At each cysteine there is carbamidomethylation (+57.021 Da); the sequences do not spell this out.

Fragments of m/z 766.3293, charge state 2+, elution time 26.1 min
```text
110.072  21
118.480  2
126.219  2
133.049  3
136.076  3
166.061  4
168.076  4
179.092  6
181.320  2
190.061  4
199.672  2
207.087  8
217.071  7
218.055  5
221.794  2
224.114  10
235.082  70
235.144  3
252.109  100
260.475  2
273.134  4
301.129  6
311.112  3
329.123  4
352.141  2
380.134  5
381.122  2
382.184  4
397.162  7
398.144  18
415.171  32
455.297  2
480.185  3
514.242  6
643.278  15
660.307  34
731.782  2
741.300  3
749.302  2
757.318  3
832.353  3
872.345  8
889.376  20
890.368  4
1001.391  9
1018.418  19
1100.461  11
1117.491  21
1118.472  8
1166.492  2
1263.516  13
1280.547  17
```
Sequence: NHYVEGGDAGNREN (high)
Mods: none | Calculated mass: 1530.6447 Da | Precursor error: -0.5 ppm | Intensity explained: 81% | Bonds covered: 7 of 13 | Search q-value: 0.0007 | Cleavage: one end was not made by the enzyme | Stretches of unproven order: N1-H2, A9-N14
Ions assigned:
ion	m/z
imm(H)	110.072
imm(Y)	136.076
a2	224.114
b2-NH3	235.082
b2	252.109
int(HY-CO)	273.134
int(HY)	301.129
b3-H2O	397.162
b3-NH3	398.144
b3	415.171
b4	514.242
b5	643.278
y6	660.307
b7	757.318
y8	832.353
b8	872.345
y9	889.376
y10-NH3	1001.391
y10	1018.418
y11-NH3	1100.461
y11	1117.491
y12-NH3	1263.516
y12	1280.547

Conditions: The sample derives from Arabidopsis thaliana. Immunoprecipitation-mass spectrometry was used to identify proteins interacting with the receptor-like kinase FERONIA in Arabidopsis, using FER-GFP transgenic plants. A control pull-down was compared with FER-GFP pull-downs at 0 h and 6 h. Experimental condition: genotype: FER-GFP transgenic; treatment: FER-GFP pull-down. The proteins were cleaved with trypsin. Which instrument and fragmentation? Q Exactive Plus and HCD.